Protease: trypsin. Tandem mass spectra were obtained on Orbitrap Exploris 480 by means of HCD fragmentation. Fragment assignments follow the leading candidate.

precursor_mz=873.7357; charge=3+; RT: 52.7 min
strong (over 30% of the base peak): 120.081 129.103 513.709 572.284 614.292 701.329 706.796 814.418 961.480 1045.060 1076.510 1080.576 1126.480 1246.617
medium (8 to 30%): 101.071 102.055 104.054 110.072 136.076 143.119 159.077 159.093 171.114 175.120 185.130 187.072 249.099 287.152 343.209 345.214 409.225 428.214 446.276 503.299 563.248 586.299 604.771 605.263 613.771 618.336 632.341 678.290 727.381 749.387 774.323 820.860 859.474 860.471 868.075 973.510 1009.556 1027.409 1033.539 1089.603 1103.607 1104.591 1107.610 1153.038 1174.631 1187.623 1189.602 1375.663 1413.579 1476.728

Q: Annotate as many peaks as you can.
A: a1 (101.071) | imm E (102.055) | imm H (110.072) | imm F (120.081) | imm Y (136.076) | int(GI-CO) (143.119) | int(EG-CO) (159.077) | imm W (159.093) | int(GI) (171.114) | y1 (175.120) | int(EG) (187.072) | a2 (287.152) | y3 (409.225) | b8-H2O++ (513.709) | b9-H2O++ (563.248) | y4 (572.284) | y9-H2O++ (586.299) | b10-H2O++ (613.771) | b11-H2O++ (678.290) | y5 (701.329) | b12-H2O++ (706.796) | b6-H2O (774.323) | y6 (814.418) | b14-H2O++ (820.860) | precursor-NH3+++ (868.075) | y7 (961.480) | b8-NH3 (1027.409) | y8 (1076.510) | b9-NH3 (1126.480) | y19++ (1153.038) | y9 (1189.602) | y10 (1246.617) | y11 (1375.663) | b12-NH3 (1413.579) | y12 (1476.728)

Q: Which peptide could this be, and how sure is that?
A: {"QWDQAYHDVTEGIDFLEYYAR": "99%"}

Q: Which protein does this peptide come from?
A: L-glutamate gamma-semialdehyde dehydrogenase (putA, Q725V6, Nitratidesulfovibrio vulgaris), residues 601 to 621.

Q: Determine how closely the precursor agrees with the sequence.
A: Expected m/z 873.7311; deviation +5.3 ppm.